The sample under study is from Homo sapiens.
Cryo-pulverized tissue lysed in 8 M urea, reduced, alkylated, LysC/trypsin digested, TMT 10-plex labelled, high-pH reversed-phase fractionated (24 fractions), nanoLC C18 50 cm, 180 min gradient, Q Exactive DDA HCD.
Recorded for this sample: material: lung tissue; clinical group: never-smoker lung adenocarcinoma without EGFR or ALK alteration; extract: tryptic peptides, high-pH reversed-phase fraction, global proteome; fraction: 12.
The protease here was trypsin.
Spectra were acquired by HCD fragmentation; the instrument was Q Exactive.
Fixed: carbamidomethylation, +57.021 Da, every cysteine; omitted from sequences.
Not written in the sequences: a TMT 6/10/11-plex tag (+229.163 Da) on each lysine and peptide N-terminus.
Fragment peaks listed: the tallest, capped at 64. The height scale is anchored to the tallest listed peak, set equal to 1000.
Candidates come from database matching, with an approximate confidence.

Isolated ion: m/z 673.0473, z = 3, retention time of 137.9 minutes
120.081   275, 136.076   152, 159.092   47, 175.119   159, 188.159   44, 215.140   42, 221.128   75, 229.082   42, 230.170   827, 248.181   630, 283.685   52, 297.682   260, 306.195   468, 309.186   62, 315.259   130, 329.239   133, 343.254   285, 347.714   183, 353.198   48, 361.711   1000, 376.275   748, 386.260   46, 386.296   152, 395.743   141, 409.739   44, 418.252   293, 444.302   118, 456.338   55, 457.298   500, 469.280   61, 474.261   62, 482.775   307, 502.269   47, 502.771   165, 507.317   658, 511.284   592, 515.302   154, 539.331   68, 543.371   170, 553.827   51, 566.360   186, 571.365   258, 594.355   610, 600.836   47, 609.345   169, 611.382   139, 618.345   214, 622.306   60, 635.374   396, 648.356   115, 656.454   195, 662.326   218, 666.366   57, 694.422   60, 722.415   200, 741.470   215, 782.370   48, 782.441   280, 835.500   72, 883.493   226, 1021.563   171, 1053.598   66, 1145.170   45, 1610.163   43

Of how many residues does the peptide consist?
A total of 13 residues.

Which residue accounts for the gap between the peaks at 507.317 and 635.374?
A difference of 128.057 is observed; it matches glutamine (Q), residue mass 128.059.

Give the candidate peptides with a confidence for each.
LNHQLEGLTFQMK (confidence 99%)

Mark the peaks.
361.711 [b4(2+)]; 230.170 [cleaved tag]; 376.275 [y1]; 507.317 [y2]; 594.355 [b3]; 511.284 [b7(2+)]; 457.298 [b2]; 635.374 [y3]; 482.775 [b6(2+)]; 418.252 [b5(2+)]; 343.254 [b1]; 782.441 [y4]; 120.081 [immonium F]; 297.682 [b3(2+)]; 883.493 [y5]; 618.345 [b9(2+)]; 722.415 [b4]; 566.360 [a3]; 1021.563 [b7]; 609.345 [b9-18(2+)]; 502.771 [b7-17(2+)]; 315.259 [a1]; 835.500 [b5]; 1053.598 [y7]; 474.261 [b6-17(2+)]; 694.422 [a4]; 353.198 [b4-17(2+)]; 409.739 [b5-17(2+)]; 215.140 [internal-LT]